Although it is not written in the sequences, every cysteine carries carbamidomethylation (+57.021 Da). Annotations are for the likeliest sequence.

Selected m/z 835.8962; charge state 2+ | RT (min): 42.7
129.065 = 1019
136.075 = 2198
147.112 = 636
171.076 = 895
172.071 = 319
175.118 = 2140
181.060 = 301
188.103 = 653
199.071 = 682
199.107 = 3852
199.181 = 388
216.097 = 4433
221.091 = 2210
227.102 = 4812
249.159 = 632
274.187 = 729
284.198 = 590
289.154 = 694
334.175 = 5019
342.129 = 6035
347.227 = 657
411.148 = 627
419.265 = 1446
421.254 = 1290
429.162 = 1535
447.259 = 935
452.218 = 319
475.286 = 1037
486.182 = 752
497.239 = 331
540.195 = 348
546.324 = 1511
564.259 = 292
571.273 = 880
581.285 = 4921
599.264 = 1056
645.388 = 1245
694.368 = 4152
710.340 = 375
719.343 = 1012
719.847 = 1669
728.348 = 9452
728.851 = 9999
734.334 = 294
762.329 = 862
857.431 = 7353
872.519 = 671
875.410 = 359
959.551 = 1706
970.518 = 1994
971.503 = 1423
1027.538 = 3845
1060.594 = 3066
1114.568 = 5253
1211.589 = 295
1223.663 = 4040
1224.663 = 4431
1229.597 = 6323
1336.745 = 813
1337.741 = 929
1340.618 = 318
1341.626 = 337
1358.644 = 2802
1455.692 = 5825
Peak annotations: 175.118 y1 +R; 274.187 y2 +V; 421.254 y3 +F; 581.285 y4 +C; 694.368 y5 +I; 857.431 y6 +Y; 970.518 y7 +L; 1027.538 y8 +G; 1114.568 y9 +S; 1229.597 y10 +D; 1358.644 y11 +E; 1455.692 y12 +P; 728.348 y12^2; 216.097 b2 +TN; 564.259 y4-NH3; 1211.589 y10-H2O; 1340.618 y11-H2O; 719.343 y12-H2O^2; 199.071 b2-NH3; 540.195 b5-NH3; 188.103 a2; 199.107 internal PE-CO; 227.102 internal PE; 342.129 internal PED; 429.162 internal PEDS; 486.182 internal PEDSG; 599.264 internal PEDSGL; 136.075 imm(Y); 719.847 y12-H2O^2 iso1; 728.851 y12^2 iso1; 1341.626 y11-H2O iso1
Top hit: TNPEDSGLYICFVR
Est. probability: 99%
Share of listed intensity explained: 70% | Source protein: Basement membrane-specific heparan sulfate proteoglycan core protein (NEZAVI_LOCUS5247, A0A9P0EID5) | Protein positions: 2437-2450 | Organism: Nezara viridula | Neutral mass: 1669.778 Da
Likely co-fragmented peptide: YGLIYTSNIVAGASIK (2+), giving 147.112 y1; 221.091 b2; 334.175 b3; 347.227 y3; 447.259 b4; 475.286 y5; 546.324 y6; 645.388 y7; 872.519 y9; 959.551 y10; 1060.594 y11; 1223.663 y12; 1336.745 y13

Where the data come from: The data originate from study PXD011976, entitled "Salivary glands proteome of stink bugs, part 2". Biological source: Nezara viridula. Conditions of this sample: material: salivary glands; sex and stage: mature female; extract: soluble protein extract, trypsin digest. The protease used was trypsin. Mass spectrometer: Q Exactive Plus.